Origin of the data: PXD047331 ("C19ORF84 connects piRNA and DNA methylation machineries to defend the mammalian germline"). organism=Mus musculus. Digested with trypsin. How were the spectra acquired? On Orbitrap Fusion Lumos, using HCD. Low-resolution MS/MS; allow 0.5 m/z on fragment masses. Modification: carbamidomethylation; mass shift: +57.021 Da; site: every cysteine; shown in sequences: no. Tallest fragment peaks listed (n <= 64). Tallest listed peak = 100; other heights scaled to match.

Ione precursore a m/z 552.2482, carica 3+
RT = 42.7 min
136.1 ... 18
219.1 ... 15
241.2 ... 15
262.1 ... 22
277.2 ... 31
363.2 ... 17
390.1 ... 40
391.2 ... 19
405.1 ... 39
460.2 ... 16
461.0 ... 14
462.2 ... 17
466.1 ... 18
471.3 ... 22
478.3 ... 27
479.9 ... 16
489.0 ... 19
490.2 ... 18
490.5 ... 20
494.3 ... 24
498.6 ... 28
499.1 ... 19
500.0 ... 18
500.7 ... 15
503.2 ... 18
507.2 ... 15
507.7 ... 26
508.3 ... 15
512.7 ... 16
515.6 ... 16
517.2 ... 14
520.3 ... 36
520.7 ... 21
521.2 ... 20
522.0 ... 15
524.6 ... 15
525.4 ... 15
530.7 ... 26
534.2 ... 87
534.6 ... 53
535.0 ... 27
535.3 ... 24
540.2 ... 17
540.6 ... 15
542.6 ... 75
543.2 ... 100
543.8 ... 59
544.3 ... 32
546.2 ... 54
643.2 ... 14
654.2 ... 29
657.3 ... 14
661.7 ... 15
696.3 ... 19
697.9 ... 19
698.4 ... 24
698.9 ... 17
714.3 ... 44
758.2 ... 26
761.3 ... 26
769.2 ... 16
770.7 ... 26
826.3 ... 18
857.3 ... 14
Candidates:
  KPAASDSGN(+0.98)GDTYQSR (prob. 0.95)
Chemical formula: C66H103N21O29; Precursor error: -0.2 ppm; Intensity explained: 25%; Bonds covered: 9 of 15; Measured neutral mass: 1653.723 Da; Residues the ladder does not order: K1-D6, S15-R16
Ions assigned:
mz,ion
262.1,y2 +SR
390.1,y3 +Q
277.2,y4++ +Y
654.2,y5 +T
769.2,y6 +D
826.3,y7 +G
471.3,y8++ +N(+0.98)
543.2,y10++ +SG
657.3,b7
714.3,b8 +G
546.2,precursor-H2O+++
136.1,Y immonium